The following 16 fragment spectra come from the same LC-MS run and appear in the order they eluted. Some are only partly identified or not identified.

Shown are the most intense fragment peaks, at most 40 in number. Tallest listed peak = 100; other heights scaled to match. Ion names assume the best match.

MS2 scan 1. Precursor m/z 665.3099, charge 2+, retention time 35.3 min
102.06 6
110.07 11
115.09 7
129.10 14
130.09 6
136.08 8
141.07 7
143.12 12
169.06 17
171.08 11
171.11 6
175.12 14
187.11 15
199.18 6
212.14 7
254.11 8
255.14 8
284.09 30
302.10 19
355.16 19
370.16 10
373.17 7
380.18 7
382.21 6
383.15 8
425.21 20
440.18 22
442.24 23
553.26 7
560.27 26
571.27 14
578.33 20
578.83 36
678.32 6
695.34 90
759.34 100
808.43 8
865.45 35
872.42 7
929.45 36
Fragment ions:
175.12  y1
442.24  y4
759.34  y7
380.18  y7++
872.42  y8
929.45  y9
302.10  b3
571.27  b6
255.14  y2-NH3
425.21  y4-NH3
695.34  y7-CH4SO
808.43  y8-CH4SO
865.45  y9-CH4SO
169.06  b2-H2O
284.09  b3-H2O
383.15  b4-H2O
440.18  b5-H2O
553.26  b6-H2O
102.06  a1
143.12  internal GL-CO
171.08  internal P(ox)G
171.11  internal GL
Leading candidate: EGDVGLP(ox)GM(ox)P(ox)GPR
ID confidence: medium
Other contenders: none

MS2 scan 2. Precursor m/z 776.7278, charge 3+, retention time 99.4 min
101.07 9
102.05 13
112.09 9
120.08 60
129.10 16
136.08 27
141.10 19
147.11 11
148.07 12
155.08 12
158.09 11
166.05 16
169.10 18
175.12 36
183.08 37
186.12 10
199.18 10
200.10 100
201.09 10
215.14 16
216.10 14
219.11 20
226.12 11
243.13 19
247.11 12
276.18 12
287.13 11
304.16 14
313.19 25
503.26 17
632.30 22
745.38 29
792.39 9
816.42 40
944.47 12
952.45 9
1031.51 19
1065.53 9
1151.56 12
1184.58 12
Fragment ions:
175.12  y1
304.16  y2
503.26  y4
632.30  y5
745.38  y6
816.42  y7
944.47  y8
1031.51  y9
200.10  b2
313.19  b3
1184.58  b10
792.39  b14++
158.09  y1-NH3
287.13  y2-NH3
183.08  b2-NH3
201.09  internal EA
215.14  internal LE-CO
216.10  internal SQ
243.13  internal LE
101.07  imm(Q)
102.05  imm(E)
112.09  imm(R-NH3)
Leading candidate: AQILEAEK(cam)DEISQALEQAER
ID confidence: low
Other contenders: AQILE(cam)AEKDEISQALEQAER (very low); AQILEAE(cam)KDEISQALEQAER (very low); AQILEAEKDE(cam)ISQALEQAER (very low)
These differ only in where the modification sits.

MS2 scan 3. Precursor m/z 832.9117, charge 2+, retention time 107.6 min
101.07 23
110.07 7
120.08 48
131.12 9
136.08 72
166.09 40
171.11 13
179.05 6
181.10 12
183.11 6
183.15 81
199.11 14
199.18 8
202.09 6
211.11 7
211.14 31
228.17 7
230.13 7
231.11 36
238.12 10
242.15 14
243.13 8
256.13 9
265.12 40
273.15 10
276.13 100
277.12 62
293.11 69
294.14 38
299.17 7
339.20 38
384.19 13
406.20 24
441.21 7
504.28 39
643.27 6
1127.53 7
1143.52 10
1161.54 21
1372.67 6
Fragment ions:
166.09  y1
294.14  y2
504.28  y4
293.11  b2
406.20  b3
1161.54  b11
276.13  y2-H2O
277.12  y2-NH3
1143.52  b11-H2O
265.12  a2
171.11  internal PT-CO
181.10  internal PT-H2O
183.15  internal PI-CO
199.11  internal PT
211.14  internal PI
238.12  internal GPT-H2O
242.15  internal IQ
243.13  internal EL
256.13  internal GPT
339.20  internal QPI
384.19  internal PTGQ
101.07  imm(Q)
120.08  imm(F)
136.08  imm(Y)
Leading candidate: YELLDSGPTGQPIQF
ID confidence: fairly high
Other contenders: none
Protein: Bm3273 (Bm3273, A0A0H5S7V7); Cleavage: one end was not made by the enzyme; Stretches of unproven order: Y1-E2, L4-Q11, P12-I13

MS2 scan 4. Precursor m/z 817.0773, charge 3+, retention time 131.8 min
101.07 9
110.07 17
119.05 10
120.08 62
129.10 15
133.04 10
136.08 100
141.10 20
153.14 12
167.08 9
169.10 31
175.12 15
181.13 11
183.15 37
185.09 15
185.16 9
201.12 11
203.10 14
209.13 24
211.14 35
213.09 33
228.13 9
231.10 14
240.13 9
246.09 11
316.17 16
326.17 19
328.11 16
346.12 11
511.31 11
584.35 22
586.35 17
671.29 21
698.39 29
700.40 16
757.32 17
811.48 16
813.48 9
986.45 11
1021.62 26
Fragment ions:
175.12  y1
584.35  y5
698.39  y6
811.48  y7
1021.62  y9
511.31  y9++
231.10  b2
346.12  b3
671.29  b6
986.45  b9
213.09  b2-H2O
328.11  b3-H2O
203.10  a2
141.10  internal PA-CO
169.10  internal PA
183.15  internal LP-CO
211.14  internal LP
228.13  internal IN
316.17  internal PAF
326.17  internal PDL
757.32  internal PAFYYD
101.07  imm(Q)
120.08  imm(F)
136.08  imm(Y)
Leading candidate: TEDPDLPAFYYDPLINPIAQR selected as M+1
ID confidence: fairly high
Other contenders: none
Stretches of unproven order: T1-E2, P4-L6, P7-F9, Y10-D12, P13-L14, P17-Q20

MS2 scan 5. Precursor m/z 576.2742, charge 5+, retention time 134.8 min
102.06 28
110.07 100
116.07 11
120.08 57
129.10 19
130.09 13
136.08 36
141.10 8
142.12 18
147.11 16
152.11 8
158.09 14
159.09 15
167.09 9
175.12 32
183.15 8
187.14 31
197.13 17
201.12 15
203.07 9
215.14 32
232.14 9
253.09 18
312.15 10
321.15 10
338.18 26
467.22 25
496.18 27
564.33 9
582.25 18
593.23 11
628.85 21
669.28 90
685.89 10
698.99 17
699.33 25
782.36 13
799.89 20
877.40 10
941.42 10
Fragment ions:
175.12  y1
338.18  y2
467.22  y3
582.25  y4
669.28  y5
782.36  y6
215.14  b2
698.99  b19+++
158.09  y1-NH3
321.15  y2-NH3
197.13  b2-H2O
187.14  a2
201.12  internal SL
203.07  internal SD
253.09  internal DH
102.06  imm(E)
110.07  imm(H)
136.08  imm(Y)
159.09  imm(W)
699.33  b19+++ 13C
Leading candidate: LTSSLVTHHHWDHAGATNELSDEYR selected as M+1
ID confidence: fairly high
Other contenders: none
Protein: hydroxyacylglutathione hydrolase (Bm6299, A0A0H5SB73); Stretches of unproven order: L1-T2, S3-E19

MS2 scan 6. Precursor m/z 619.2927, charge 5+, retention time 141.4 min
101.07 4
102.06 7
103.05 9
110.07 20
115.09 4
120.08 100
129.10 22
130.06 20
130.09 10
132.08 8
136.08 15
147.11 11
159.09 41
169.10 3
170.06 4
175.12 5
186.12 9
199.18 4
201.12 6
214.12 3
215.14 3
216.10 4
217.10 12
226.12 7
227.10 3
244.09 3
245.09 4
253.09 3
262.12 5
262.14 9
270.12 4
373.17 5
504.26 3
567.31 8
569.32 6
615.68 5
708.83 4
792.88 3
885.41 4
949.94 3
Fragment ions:
147.11  y1
262.14  y2
504.26  y4
885.41  y14++
949.94  y15++
262.12  b2
129.10  y1-H2O
130.09  y1-NH3
373.17  y3-H2O
245.09  b2-NH3
216.10  internal NE-CO
226.12  internal PQ
244.09  internal NE
253.09  internal DH
101.07  imm(Q)
102.06  imm(E)
110.07  imm(H)
120.08  imm(F)
136.08  imm(Y)
159.09  imm(W)
Leading candidate: FNEYRPQWAEWDDLKDHQDLLEDK selected as M+2
ID confidence: fairly high
Other contenders: none
Protein: 26S proteasome non-ATPase regulatory subunit 13 (bma-rpn-9, A0A0H5S6A6); Stretches of unproven order: F1-N2, E3-A9, W11-L20, L21-E22

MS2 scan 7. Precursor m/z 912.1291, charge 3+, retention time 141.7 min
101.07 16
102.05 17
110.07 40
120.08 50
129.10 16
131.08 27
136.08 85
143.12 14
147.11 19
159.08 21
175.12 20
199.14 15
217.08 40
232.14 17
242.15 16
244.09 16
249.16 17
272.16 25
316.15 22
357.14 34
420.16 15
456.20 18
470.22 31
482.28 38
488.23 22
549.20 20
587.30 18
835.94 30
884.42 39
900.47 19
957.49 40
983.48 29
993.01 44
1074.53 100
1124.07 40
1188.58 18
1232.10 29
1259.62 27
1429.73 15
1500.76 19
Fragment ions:
175.12  y1
232.14  y2
482.28  y4
884.42  y8
983.48  y9
1259.62  y11
1429.73  y13
1500.76  y14
835.94  y16++
957.49  y18++
993.01  y19++
1074.53  y20++
1124.07  y21++
1188.58  y22++
1232.10  y23++
159.08  b2
272.16  b3
488.23  b5
587.30  b6
470.22  b5-H2O
131.08  a2
217.08  internal SE
242.15  internal GLA
244.09  internal DQ
316.15  internal SEV
101.07  imm(Q)
102.05  imm(E)
110.07  imm(H)
136.08  imm(Y)
Leading candidate: SAISEVYADQGLAGIYIVSEADHIGR
ID confidence: high
Other contenders: none
Cleavage: one end was not made by the enzyme; Stretches of unproven order: S1-A2, D9-Q10, G11-L12, G14-I15, Y16-I17, S19-D22, H23-I24

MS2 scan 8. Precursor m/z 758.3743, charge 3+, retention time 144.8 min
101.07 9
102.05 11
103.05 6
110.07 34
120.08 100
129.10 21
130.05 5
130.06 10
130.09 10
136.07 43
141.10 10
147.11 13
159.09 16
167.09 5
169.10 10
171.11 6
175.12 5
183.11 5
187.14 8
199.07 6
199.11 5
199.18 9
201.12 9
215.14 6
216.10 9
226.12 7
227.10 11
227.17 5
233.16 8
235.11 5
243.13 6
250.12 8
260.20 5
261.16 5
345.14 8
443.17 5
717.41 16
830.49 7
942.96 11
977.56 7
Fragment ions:
147.11  y1
260.20  y2
187.14  y3++
717.41  y6
830.49  y7
977.56  y8
169.10  b2
129.10  y1-H2O
130.09  y1-NH3
141.10  a2
345.14  internal SQE
443.17  internal PETD
101.07  imm(Q)
102.05  imm(E)
120.08  imm(F)
Leading candidate: APETDFSFN(deam)GVEFLSQELLK selected as M+1
ID confidence: fairly high
Other contenders: none
Protein: Electron transfer flavoprotein subunit alpha (Bm14086, A0A0K0J075); Stretches of unproven order: A1-P2, E3-E12, S15-E17

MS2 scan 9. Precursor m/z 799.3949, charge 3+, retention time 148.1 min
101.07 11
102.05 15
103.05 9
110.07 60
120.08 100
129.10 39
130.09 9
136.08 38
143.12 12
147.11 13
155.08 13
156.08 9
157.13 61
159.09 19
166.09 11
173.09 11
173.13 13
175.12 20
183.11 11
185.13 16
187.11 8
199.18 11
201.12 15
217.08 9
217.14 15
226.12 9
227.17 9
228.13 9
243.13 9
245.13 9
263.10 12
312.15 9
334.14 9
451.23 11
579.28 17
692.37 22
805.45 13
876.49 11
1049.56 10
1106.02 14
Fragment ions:
175.12  y1
451.23  y3
226.12  y3++
579.28  y4
692.37  y5
805.45  y6
876.49  y7
1106.02  y19++
185.13  b2
157.13  a2
173.13  internal TV-CO
183.11  internal TV-H2O
199.18  internal LI-CO
201.12  internal TV
227.17  internal LI
263.10  internal FD
334.14  internal FDA
101.07  imm(Q)
102.05  imm(E)
110.07  imm(H)
120.08  imm(F)
136.08  imm(Y)
Leading candidate: AIN(deam)SASDHPYTVFDALIQFER selected as M+1
ID confidence: low
Other contenders: AINSASDHPYTVFDALIQFER selected as M+2 (very low)
The extra dalton could be deamidation or an isotope peak.
Protein: Bm1694, isoform a (bma-sart-3, A0A0J9XU65)

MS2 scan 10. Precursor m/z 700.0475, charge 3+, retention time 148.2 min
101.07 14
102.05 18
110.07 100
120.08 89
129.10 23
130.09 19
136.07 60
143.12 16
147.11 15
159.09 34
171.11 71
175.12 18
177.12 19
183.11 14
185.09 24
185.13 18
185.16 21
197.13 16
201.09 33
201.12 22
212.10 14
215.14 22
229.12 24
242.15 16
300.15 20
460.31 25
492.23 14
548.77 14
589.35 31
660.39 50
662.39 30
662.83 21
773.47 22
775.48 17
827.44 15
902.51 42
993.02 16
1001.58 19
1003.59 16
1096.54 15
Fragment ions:
175.12  y1
171.11  b2
242.15  b3
492.23  b10++
1096.54  b11
548.77  b11++
662.83  b13++
143.12  a2
300.15  internal TTP
102.05  imm(E)
110.07  imm(H)
Leading candidate: IGATTPSHM(ox)ALVEIAEVLAR selected as M+3
ID confidence: very low
Other contenders: IGATTP(ox)SHMALVEIAEVLAR selected as M+3 (very low)
These differ only in where the modification sits.

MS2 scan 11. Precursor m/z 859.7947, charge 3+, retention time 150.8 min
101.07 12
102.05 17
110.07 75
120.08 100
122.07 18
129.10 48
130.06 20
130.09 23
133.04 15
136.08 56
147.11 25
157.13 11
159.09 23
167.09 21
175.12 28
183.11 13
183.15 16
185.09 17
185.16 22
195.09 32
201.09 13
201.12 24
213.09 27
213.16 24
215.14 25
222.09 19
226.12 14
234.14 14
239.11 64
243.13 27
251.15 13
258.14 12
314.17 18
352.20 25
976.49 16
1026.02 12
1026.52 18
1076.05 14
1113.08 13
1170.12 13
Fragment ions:
175.12  y1
976.49  y17++
1026.02  y18++
243.13  b2
314.17  b3
215.14  a2
101.07  imm(Q)
102.05  imm(E)
110.07  imm(H)
159.09  imm(W)
1026.52  y18++ 13C
Leading candidate: LEALVVVSLDGVLPHQVTTEWDR selected as M+1
ID confidence: low
Other contenders: THLYTLIVRPDETFTVLVDESK selected as M+1 (very low)
The evidence is split between these peptides.

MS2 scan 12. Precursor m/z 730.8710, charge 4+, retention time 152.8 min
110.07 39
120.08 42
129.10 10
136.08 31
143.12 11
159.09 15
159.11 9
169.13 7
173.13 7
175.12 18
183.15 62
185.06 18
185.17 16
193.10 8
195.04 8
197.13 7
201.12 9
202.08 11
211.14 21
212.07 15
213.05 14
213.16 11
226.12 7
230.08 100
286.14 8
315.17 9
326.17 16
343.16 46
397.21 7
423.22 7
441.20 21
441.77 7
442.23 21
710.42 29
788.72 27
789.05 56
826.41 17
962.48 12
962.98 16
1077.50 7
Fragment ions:
175.12  y1
710.42  y6
962.48  y16++
1077.50  y18++
788.72  y20+++
826.41  y21+++
230.08  b2
343.16  b3
442.23  b4
212.07  b2-H2O
213.05  b2-NH3
202.08  a2
315.17  a3
169.13  internal PV-CO
183.15  internal LP-CO
185.17  internal LV-CO
197.13  internal PV
211.14  internal LP
213.16  internal LV
326.17  internal PID
441.20  internal PIDD
110.07  imm(H)
120.08  imm(F)
136.08  imm(Y)
789.05  y20+++ 13C
962.98  y16++ 13C
Leading candidate: DNLVLPIDDPLYSMFNHSHPPVLER selected as M+2
ID confidence: fairly high
Other contenders: none
Protein: CAAX prenyl protease (Bma-fce-1, A0A1I9G4L4); Stretches of unproven order: D1-N2, P6-I7, P10-H19, P20-E24

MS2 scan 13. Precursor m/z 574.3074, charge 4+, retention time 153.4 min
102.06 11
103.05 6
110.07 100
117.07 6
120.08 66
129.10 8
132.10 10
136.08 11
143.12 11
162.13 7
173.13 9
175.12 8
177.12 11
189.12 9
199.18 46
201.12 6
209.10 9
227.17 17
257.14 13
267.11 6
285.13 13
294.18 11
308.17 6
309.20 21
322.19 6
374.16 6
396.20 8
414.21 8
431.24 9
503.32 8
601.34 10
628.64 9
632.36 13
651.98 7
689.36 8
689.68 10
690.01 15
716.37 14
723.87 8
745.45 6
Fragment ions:
294.18  y2
431.24  y3
601.34  y5
716.37  y6
651.98  y17+++
689.68  y18+++
227.17  b2
689.36  b12++
129.10  y1-H2O
414.21  y3-NH3
723.87  b13-H2O++
199.18  a2
173.13  internal SL-CO
201.12  internal SL
209.10  internal AH
257.14  internal HF-CO
267.11  internal HE
285.13  internal HF
308.17  internal GIH
322.19  internal IAH
102.06  imm(E)
110.07  imm(H)
120.08  imm(F)
136.08  imm(Y)
690.01  y18+++ 13C
Leading candidate: LIIAHYLHETADSLDGIHFK selected as M+1
ID confidence: fairly high
Other contenders: none
Stretches of unproven order: A4-D12, S13-L14, G16-I17, F19-K20

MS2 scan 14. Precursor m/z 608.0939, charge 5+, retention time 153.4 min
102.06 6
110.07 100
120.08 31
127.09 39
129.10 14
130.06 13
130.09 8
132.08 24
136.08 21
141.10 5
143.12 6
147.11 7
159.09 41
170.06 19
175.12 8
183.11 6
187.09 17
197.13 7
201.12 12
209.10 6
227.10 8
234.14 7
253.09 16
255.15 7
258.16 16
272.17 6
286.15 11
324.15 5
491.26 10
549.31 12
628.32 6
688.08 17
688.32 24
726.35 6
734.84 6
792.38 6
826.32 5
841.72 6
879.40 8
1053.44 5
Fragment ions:
147.11  y1
234.14  y2
491.26  y4
628.32  y5
792.38  y14++
879.40  y23+++
286.15  b2
726.35  b12++
129.10  y1-H2O
130.09  y1-NH3
258.16  a2
183.11  internal SL-H2O
201.12  internal SL
209.10  internal HA
253.09  internal HD
324.15  internal HW
102.06  imm(E)
110.07  imm(H)
120.08  imm(F)
159.09  imm(W)
Leading candidate: VWLDDTEHDLNIGDDHAFSLLHWASK selected as M+2
ID confidence: fairly high
Other contenders: none
Protein: BMA-PAT-4 (bma-pat-4, A0A0H5S8R0); Stretches of unproven order: V1-W2, D4-I12, G13-L21, W23-A24

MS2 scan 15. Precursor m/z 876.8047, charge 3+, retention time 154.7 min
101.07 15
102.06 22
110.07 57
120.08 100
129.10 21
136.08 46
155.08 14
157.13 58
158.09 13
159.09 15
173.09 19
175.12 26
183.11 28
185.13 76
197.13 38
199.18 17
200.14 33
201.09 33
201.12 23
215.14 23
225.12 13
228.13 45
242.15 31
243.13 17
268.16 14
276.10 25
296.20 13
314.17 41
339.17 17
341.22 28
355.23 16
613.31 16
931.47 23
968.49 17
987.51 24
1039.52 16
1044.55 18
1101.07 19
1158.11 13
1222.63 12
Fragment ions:
175.12  y1
613.31  y5
968.49  y9
1039.52  y10
987.51  y18++
1101.07  y20++
185.13  b2
314.17  b3
158.09  y1-NH3
157.13  a2
155.08  internal TA-H2O
173.09  internal TA
200.14  internal LN-CO
201.09  internal AE
215.14  internal EL-CO
225.12  internal EL-H2O
228.13  internal LN
242.15  internal LQ
243.13  internal EL
341.22  internal LNL
355.23  internal LLQ
101.07  imm(Q)
102.06  imm(E)
110.07  imm(H)
120.08  imm(F)
136.08  imm(Y)
Leading candidate: IAELNLLQLLNDHTAAGLNYGAFR selected as M+1
ID confidence: fairly high
Other contenders: none
Protein: Hypoxia up-regulated protein 1 (Bm5992, A0A0H5SB56); Stretches of unproven order: I1-A2, N5-L6, L7-T14, A16-N19, Y20-F23

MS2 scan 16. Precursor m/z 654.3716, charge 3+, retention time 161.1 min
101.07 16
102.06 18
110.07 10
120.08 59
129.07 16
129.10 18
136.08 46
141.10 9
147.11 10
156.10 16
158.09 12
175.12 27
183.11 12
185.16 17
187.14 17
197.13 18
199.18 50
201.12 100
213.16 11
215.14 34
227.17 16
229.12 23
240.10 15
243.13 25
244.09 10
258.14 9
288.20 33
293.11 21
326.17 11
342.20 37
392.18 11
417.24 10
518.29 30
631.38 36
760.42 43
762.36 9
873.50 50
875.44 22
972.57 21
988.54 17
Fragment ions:
175.12  y1
288.20  y2
417.24  y3
518.29  y4
631.38  y5
760.42  y6
873.50  y7
972.57  y8
227.17  b2
342.20  b3
988.54  b8
158.09  y1-NH3
199.18  a2
185.16  internal IV-CO
187.14  internal LT-CO
197.13  internal LT-H2O
201.12  internal ID-CO
213.16  internal IV
215.14  internal LT
229.12  internal ID
243.13  internal IE
293.11  internal YE
392.18  internal DLY
101.07  imm(Q)
102.06  imm(E)
136.08  imm(Y)
Leading candidate: LIDLYEQIVIELTELR selected as M+1
ID confidence: high
Other contenders: none
Stretches of unproven order: L4-I8

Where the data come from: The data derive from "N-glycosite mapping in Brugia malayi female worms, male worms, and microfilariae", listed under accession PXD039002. Sampled organism(s): Brugia malayi. Recorded for this sample: material: microfilariae; time: microfilariae; treatment: PNGase F deglycosylation in 18O water; extract: total tryptic peptides (no enrichment). Digestion enzyme: trypsin. Tandem mass spectra were obtained on Q Exactive by means of HCD fragmentation.